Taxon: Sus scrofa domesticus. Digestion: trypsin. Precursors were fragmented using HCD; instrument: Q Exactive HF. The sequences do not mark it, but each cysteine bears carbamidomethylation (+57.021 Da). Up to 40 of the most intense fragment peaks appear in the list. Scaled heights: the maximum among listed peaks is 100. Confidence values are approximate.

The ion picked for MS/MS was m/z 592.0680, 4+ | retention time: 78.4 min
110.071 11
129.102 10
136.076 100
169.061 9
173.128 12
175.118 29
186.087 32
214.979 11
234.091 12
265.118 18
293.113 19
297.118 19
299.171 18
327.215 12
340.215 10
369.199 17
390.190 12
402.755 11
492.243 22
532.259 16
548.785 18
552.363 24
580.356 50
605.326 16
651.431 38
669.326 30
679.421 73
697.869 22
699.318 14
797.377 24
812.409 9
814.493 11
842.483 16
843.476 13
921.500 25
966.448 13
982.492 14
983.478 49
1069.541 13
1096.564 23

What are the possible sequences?
GLRPGVVYEGQLISVQHYGHR (0.99)

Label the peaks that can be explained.
  175.118 y1
  369.199 y3
  532.259 y4
  669.326 y5
  797.377 y6
  983.478 y8
  492.243 y8 2+
  1096.564 y9
  548.785 y9 2+
  605.326 y10 2+
  697.869 y12 2+
  327.215 b3
  580.356 b6
  679.421 b7
  340.215 b7 2+
  842.483 b8
  966.448 y8-NH3
  552.363 a6
  651.431 a7
  814.493 a8
  186.087 internal GQ
  265.118 internal YE-CO
  293.113 internal YE
  299.171 internal GQL
  110.071 imm H
  136.076 imm Y

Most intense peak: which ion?
The ion imm Y accounts for m/z 136.076: the immonium ion of tyrosine.

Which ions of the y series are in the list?
y1, y3, y4, y5, y6, y8, y9, y10 and y12.

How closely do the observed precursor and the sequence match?
The m/z should be 592.0686 in theory, so the error is -0.9 ppm.